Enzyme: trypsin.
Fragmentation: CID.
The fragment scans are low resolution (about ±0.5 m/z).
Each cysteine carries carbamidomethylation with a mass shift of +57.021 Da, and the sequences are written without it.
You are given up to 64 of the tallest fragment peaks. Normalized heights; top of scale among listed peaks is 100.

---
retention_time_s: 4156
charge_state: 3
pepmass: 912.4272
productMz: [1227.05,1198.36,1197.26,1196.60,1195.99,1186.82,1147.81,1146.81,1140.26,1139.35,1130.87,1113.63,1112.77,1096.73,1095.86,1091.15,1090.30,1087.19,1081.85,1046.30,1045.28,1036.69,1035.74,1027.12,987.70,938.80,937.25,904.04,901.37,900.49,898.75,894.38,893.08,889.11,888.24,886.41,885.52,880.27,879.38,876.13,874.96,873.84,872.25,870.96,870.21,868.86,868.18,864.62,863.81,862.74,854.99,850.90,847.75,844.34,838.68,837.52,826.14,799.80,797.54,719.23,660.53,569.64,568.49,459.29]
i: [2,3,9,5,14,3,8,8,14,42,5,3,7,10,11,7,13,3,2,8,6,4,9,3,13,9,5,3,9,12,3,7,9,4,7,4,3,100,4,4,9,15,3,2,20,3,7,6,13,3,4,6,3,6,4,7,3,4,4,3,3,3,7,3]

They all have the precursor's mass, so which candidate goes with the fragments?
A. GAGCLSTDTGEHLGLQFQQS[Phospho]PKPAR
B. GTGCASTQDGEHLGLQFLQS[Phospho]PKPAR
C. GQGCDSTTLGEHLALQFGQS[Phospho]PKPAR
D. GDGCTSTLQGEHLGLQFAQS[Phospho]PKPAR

(A)

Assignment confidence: 0.98
Matched peaks:
459.29  b5
568.49  y5
569.64  y5 isotope
938.80  y17-H3PO4++
987.70  y17++
1035.74  b20-H3PO4++
1090.30  y20-H3PO4++
1095.86  y19++
1139.35  y20++
1195.99  y21++
1196.60  b23-H3PO4++
1197.26  b22++